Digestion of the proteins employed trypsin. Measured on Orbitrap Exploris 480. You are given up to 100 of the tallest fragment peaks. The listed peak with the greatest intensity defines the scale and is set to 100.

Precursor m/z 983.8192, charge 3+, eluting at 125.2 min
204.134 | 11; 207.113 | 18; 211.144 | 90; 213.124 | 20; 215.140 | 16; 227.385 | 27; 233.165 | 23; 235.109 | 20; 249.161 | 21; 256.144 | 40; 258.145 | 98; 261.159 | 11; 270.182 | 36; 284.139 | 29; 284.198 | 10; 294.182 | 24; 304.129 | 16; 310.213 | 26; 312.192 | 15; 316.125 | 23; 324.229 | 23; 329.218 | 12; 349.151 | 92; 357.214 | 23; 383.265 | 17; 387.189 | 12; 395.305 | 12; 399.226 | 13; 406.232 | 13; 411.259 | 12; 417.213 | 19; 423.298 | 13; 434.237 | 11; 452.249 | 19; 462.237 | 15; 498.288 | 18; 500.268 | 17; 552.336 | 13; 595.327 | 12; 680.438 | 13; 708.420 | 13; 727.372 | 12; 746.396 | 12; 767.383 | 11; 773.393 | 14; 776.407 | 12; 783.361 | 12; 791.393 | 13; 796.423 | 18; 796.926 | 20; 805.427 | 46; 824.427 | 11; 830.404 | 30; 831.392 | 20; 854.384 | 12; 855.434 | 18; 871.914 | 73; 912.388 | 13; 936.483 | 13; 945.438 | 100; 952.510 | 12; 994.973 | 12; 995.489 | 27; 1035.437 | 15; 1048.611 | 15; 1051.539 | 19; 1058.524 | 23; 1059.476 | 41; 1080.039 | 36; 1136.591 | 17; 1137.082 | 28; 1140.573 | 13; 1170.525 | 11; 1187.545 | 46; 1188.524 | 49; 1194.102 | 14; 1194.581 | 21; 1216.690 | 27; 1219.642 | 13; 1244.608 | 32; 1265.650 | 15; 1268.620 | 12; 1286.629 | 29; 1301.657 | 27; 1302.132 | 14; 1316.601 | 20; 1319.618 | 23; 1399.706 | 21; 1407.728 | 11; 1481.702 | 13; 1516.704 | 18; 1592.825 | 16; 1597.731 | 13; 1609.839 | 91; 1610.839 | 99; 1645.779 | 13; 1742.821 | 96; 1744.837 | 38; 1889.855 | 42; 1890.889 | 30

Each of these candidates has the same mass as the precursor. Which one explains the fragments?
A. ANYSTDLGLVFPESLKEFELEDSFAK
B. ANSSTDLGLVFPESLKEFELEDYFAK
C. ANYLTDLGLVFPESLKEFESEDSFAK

Option: C; peptide: ANYLTDLGLVFPESLKEFESEDSFAK. How many b and y ions match? 3 for A, 0 for B and 22 for C.

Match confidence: 98%
Annotated peaks: 270.182 int GLV; 284.139 y5^2; 284.198 int LGL; 329.218 int SLK; 349.151 b3; 383.265 int LGLV; 387.189 int TDLG; 399.226 int DLGL; 434.237 y4-18; 452.249 y4; 462.237 b4; 773.393 b7-18; 783.361 y7; 791.393 b7; 830.404 b8-18; 831.392 b8-17; 871.914 y15^2; 912.388 y8; 945.438 y16^2; 994.973 y17^2; 1051.539 y18^2; 1059.476 y9; 1080.039 y19^2; 1136.591 y20^2; 1188.524 y10; 1194.102 y21^2; 1244.608 y22^2; 1316.601 y11; 1516.704 y13; 1645.779 y14; 1742.821 y15; 1889.855 y16